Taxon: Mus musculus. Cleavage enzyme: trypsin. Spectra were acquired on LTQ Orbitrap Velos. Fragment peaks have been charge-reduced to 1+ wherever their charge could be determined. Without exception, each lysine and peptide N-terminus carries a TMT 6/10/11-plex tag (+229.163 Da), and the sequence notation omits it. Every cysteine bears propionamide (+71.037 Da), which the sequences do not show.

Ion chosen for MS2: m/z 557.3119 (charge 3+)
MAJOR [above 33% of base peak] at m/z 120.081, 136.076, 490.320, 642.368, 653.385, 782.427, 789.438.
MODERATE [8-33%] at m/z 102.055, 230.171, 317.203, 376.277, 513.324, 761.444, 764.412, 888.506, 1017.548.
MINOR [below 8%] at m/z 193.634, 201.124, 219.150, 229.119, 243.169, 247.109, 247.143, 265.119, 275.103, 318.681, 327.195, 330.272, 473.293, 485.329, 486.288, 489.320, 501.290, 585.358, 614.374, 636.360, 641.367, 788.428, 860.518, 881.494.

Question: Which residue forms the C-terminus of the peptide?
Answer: Lysine, symbol K.

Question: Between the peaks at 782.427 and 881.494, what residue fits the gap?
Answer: Observed 99.067, residue mass 99.068, matched to valine (V).

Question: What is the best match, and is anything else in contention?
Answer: SPVEFVEYNK, 0.99

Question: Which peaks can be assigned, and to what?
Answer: 376.277 = y1, 490.320 = y2, 653.385 = y3, 327.195 = y3^2, 782.427 = y4, 881.494 = y5, 317.203 = b1, 513.324 = b3, 642.368 = b4, 789.438 = b5, 888.506 = b6, 1017.548 = b7, 473.293 = y2-NH3, 636.360 = y3-NH3, 318.681 = y3-NH3^2, 764.412 = y4-H2O, 485.329 = a3, 614.374 = a4, 761.444 = a5, 201.124 = int(VE-CO), 219.150 = int(FV-CO), 229.119 = int(VE), 247.143 = int(FV), 102.055 = immonium E, 120.081 = immonium F, 136.076 = immonium Y, 230.171 = cleaved tag

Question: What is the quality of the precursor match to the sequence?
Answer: The m/z should be 557.3116 in theory, so the error is +0.6 ppm.

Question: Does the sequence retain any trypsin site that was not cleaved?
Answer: Missed cleavages: none.

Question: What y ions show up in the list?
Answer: y1, y2, y3, y4 and y5.

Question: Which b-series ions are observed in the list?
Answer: b1, b3, b4, b5, b6 and b7.